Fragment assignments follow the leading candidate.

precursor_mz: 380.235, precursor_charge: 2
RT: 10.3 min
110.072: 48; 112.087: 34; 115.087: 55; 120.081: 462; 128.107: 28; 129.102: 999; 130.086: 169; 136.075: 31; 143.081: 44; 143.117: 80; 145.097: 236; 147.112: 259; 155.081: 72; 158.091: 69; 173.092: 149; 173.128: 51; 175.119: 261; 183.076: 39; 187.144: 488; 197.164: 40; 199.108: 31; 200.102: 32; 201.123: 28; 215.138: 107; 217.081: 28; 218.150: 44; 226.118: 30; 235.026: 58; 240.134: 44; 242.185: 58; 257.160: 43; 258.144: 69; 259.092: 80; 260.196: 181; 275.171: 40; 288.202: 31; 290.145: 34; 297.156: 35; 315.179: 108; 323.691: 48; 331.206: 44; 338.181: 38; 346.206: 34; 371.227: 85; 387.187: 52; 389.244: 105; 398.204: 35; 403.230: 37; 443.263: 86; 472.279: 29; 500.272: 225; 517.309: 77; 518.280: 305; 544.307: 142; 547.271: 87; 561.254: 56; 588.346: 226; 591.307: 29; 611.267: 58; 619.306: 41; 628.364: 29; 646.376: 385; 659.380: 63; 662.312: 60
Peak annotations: y1-18 at 129.102; y1-17 at 130.086; y1 at 147.112; a2 at 173.128; b2 at 201.123; b3-18 at 240.134; y2-18 at 242.185; b3 at 258.144; y2 at 260.196; y6-17^2 at 315.179; y6^2 at 323.691; b4 at 371.227; int SGIE at 387.187; a5 at 472.279; b5 at 500.272; y6-18 at 628.364; y6 at 646.376
Putative peptide: LSGIELK (60%) or LSVAELK (35%)
Another sequence also explains some of the peaks.
Precursor neutral mass: 758.455 Da

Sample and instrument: Digest: trypsin. The fragmentation method was HCD, and the measurements were made on Q Exactive.